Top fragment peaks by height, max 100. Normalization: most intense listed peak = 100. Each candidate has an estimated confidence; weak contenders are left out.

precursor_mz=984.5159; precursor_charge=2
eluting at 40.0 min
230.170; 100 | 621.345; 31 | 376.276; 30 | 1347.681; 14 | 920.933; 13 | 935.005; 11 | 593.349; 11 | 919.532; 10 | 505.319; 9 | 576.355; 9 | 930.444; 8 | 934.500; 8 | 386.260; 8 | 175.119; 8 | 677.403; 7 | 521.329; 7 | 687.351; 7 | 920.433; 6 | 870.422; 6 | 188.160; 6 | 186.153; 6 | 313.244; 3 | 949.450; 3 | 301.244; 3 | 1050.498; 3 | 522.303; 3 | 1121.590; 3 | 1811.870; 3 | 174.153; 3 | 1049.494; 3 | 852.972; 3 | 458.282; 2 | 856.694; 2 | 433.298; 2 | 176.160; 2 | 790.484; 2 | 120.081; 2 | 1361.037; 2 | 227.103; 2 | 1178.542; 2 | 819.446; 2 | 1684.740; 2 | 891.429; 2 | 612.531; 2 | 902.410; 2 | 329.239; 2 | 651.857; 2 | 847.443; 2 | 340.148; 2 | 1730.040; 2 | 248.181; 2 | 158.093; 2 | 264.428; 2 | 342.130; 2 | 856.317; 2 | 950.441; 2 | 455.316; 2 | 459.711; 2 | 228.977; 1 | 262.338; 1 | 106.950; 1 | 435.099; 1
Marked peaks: intact tag 230.170 | b2 621.345 | y1 376.276 | y10 1347.681 | a2 593.349 | y6 919.532 | y2 505.319 | y3 576.355 | y4 677.403 | b6 isotope 1050.498 | y8 1121.590 | b6 1049.494 | y5 790.484 | b7 1178.542 | a4 819.446 | b4 847.443
Likeliest peptide: (tmt)-YK(succ)PESDELTAEK(tmt) - 0.90
Calculated mass: 1967.0141 Da; Intensity explained: 59%; Backbone bonds with an ion: 8 of 11; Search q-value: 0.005; From protein: Protein disulfide-isomerase (P4hb, P09103); Taxon: Mus musculus; Order not fixed by the main ion series: Y1-K2, P3-E4, S5-D6

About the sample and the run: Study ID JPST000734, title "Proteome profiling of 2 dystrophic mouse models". The sample under study is from Mus musculus. Sample details: strain: C57BL/6 background; material: tibialis anterior muscle; health: mixed: healthy and Duchenne muscular dystrophy models; time: 80 weeks of age; multiplexed genotypes: wild type, mdx, mdx52 (3 mice each); fraction: IEF fraction 12. Protein digestion was performed with trypsin. The mass spectrometer used was Q Exactive, with HCD as the fragmentation method.